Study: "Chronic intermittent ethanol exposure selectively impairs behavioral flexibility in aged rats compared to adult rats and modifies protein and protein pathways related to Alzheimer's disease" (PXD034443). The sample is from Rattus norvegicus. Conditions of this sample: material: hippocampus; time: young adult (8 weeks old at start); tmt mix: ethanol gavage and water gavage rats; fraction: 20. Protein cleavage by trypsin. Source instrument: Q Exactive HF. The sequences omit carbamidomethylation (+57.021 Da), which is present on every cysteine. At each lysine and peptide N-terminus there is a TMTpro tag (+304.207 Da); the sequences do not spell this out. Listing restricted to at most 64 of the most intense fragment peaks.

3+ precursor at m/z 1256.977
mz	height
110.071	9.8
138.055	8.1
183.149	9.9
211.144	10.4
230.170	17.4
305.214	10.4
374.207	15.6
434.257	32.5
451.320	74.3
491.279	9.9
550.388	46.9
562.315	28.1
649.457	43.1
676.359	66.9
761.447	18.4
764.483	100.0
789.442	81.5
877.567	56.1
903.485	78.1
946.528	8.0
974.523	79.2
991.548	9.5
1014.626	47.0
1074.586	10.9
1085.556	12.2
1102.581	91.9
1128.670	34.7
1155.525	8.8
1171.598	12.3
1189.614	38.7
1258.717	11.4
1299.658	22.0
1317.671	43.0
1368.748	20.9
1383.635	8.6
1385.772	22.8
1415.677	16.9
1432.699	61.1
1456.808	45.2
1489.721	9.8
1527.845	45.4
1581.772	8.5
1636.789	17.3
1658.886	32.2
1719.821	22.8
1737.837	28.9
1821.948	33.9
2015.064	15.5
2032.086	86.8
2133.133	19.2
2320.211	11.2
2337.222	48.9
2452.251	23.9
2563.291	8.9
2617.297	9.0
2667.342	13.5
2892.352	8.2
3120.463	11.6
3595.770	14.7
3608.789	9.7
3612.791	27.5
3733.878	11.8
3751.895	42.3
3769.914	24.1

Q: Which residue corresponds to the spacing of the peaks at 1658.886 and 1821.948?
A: The spacing of 163.062 matches tyrosine (Y), whose residue mass is 163.063.

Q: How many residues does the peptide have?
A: Number of residues: 29.

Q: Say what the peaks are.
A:
110.071 H immonium
183.149 int. PL-CO
211.144 int. PL
305.214 intact tag
374.207 int. PLY
434.257 b1
451.320 y1
491.279 b2
550.388 y2
562.315 b3
649.457 y3
676.359 b4
761.447 a5
764.483 y4
789.442 b5
877.567 y5
903.485 b6
946.528 a7
974.523 b7
1014.626 y6
1074.586 a8
1085.556 b8-NH3
1102.581 b8
1128.670 y7
1171.598 b9-H2O
1189.614 b9
1299.658 b10-H2O
1317.671 b10
1368.748 y9-NH3
1385.772 y9
1415.677 b11-NH3
1432.699 b11
1456.808 y10
1489.721 b12
1527.845 y11
1636.789 b13
1658.886 y12
1719.821 b14-H2O
1737.837 b14
1821.948 y13
2015.064 y15-NH3
2032.086 y15
2133.133 y16
2320.211 y18-NH3
2337.222 y18
2452.251 y19
2563.291 y20-NH3
2667.342 y21
2892.352 b24
3120.463 b26

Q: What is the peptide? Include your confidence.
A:
  EGANINAQSQN[+0.9840]GFTPLYMAAQENHIDVVK (almost certain)

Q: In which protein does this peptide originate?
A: Ankyrin 2 (Ank2, F1M5N3), residues 115 to 143 (not unique: other genes encoding it, 1).

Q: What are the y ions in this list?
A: y1, y2, y3, y4, y5, y6, y7, y9, y10, y11, y12, y13, y15, y16, y18, y19 and y21.

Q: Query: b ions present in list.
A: b1, b2, b3, b4, b5, b6, b7, b8, b9, b10, b11, b12, b13, b14, b24 and b26.

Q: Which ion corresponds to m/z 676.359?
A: Peak m/z 676.359 -> b4: the first 4 residues (EGAN), charge 1+.